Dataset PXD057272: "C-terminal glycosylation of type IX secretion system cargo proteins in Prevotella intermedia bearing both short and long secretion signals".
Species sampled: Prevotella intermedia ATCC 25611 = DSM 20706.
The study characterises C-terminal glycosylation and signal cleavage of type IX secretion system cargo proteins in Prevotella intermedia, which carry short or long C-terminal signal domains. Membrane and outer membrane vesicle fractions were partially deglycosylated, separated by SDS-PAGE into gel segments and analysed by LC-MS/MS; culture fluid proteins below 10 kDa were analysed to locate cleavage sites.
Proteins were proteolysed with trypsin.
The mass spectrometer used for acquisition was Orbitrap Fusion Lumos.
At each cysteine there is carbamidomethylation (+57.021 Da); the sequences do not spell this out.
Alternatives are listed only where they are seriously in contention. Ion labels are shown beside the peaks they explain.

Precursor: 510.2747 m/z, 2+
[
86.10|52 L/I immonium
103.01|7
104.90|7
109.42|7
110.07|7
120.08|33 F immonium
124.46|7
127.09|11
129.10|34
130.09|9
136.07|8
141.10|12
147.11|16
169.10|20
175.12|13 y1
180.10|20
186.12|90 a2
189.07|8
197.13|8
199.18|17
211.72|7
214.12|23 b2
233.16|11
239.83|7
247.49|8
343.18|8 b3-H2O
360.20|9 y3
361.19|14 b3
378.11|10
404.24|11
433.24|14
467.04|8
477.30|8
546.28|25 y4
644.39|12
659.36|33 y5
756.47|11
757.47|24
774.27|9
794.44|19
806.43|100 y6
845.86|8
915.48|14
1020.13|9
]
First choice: NVFLWQGR
How sure: firm, 99%
PTMs: none
Molecular formula: C48H70N14O11
Calculated monoisotopic mass: 1018.5348 Da
Error: -0.0 ppm
Backbone bonds with an ion: 5 of 7
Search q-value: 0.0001
Species: Prevotella intermedia